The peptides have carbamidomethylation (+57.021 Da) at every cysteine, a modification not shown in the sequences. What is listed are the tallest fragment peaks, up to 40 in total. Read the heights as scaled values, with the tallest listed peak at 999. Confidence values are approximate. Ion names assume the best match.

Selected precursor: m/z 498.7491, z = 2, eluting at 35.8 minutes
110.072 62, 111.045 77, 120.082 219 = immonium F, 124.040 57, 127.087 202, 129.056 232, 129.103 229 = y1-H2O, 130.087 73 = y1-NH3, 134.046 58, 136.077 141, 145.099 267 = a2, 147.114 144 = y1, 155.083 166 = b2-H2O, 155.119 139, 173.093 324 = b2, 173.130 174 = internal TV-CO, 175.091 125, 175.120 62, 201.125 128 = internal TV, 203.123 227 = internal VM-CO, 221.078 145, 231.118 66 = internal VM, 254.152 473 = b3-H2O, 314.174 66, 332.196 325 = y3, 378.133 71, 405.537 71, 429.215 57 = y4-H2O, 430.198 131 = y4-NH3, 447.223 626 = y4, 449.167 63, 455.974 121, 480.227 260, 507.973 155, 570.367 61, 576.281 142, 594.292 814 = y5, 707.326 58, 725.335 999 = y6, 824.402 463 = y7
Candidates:
#1 ATVMFN[Deamidated]GQK | 98%
PTMs: deamidation on N6 | Chemical formula: C43H69N11O14S | Calculated monoisotopic mass: 995.4746 Da | Error: +9.1 ppm | Share of listed intensity explained: 71% | Cleavages seen: 6 of 8

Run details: Taxon: Homo sapiens. Peptide fragmentation: HCD.